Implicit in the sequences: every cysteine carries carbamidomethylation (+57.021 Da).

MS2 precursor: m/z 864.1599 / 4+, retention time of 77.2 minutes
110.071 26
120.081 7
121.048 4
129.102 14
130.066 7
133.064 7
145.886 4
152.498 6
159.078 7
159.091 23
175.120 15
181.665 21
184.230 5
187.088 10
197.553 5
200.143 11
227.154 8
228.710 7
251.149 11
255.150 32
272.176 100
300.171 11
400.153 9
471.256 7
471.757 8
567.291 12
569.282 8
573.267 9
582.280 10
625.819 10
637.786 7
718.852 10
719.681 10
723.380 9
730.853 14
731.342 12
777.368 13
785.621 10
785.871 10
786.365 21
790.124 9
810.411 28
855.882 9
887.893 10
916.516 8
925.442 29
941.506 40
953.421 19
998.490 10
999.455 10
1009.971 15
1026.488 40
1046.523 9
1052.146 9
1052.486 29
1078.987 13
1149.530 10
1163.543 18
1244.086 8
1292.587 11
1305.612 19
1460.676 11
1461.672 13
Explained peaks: [(110.071, "immonium H"), (120.081, "immonium F"), (159.078, "internal GT"), (159.091, "immonium W"), (175.120, "y1"), (251.149, "internal IH"), (272.176, "a2"), (300.171, "b2"), (567.291, "y5"), (573.267, "y11-18(2+)"), (582.280, "y11(2+)"), (637.786, "y12-18(2+)"), (723.380, "y7"), (730.853, "y14(2+)"), (785.871, "y15-18(2+)"), (786.365, "y15-17(2+)"), (810.411, "y8"), (887.893, "y17(2+)"), (925.442, "y9"), (953.421, "y18(2+)"), (1009.971, "y19(2+)"), (1026.488, "y10"), (1052.146, "y30(3+)"), (1052.486, "y30(3+) 13C"), (1163.543, "y11"), (1292.587, "y12"), (1460.676, "y14"), (1461.672, "y14 13C")]
Shortlist:
1. WISGDGTKPENIHLMADQPAEHTDSGVAFSSR, highly likely
PTMs: none
Chemical formula: C148H225N43O51S
Theoretical neutral mass: 3452.6055 Da
Explained intensity: 58%
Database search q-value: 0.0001
Protein: Possible bifunctional enzyme long-chain acyl-CoA synthase and lipase (Rv1683, O33185)
Position in protein: 361-392
Taxon: Mycobacterium tuberculosis

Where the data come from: Species: Mycobacterium tuberculosis H37Rv. Digested with trypsin. The measurements were made on Orbitrap Eclipse.